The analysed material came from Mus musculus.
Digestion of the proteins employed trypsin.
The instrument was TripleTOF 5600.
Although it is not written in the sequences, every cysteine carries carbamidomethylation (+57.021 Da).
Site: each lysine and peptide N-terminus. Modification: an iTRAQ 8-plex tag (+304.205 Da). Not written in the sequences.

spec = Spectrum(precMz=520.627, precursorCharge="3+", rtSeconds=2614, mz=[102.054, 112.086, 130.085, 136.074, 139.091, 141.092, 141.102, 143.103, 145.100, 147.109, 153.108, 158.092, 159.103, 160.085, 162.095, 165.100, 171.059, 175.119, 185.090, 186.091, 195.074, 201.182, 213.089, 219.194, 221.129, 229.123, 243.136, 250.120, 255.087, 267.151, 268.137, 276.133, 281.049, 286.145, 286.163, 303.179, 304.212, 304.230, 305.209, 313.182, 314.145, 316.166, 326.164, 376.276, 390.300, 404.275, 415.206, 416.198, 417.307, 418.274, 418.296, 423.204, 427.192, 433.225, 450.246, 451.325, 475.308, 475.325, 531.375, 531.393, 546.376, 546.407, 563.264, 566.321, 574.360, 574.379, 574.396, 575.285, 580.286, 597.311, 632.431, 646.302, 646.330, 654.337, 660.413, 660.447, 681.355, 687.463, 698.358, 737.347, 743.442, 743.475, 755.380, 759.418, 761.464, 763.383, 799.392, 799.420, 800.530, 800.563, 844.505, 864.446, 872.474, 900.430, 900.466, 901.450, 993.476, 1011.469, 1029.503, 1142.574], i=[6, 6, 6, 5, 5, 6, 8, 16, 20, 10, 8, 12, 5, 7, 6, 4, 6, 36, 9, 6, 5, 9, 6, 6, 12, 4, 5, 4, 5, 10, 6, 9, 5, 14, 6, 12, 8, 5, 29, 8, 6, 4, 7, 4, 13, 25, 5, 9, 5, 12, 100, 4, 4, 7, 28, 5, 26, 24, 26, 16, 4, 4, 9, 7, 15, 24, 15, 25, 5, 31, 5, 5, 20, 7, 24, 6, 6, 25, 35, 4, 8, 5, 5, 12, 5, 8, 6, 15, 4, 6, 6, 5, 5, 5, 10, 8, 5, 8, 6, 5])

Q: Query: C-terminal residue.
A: R, that is, arginine.

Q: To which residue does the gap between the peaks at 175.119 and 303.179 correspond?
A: Between the peaks lies a gap of 128.060, matching glutamine (Q), for which the residue mass is 128.059.

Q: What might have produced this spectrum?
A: ILETTTFFQR [99%]

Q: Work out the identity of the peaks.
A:
* 175.119 = y1
* 303.179 = y2
* 450.246 = y3
* 597.311 = y4
* 698.358 = y5
* 799.420 = y6
* 900.466 = y7
* 1029.503 = y8
* 1142.574 = y9
* 418.296 = b1
* 531.375 = b2
* 660.413 = b3
* 761.464 = b4
* 158.092 = y1-NH3
* 433.225 = y3-NH3
* 580.286 = y4-NH3
* 1011.469 = y8-H2O
* 743.475 = b4-H2O
* 844.505 = b5-H2O
* 390.300 = a1
* 632.431 = a3
* 423.204 = FFQ internal
* 102.054 = imm E
* 112.086 = imm R-NH3
* 305.209 = tag ion

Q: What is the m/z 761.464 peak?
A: That's b4 at m/z 761.464, in other words the first 4 residues (ILET), charge 1+.

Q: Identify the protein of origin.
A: UDP-glucose:glycoprotein glucosyltransferase 1 (Uggt1, Q6P5E4), residues 659 to 668.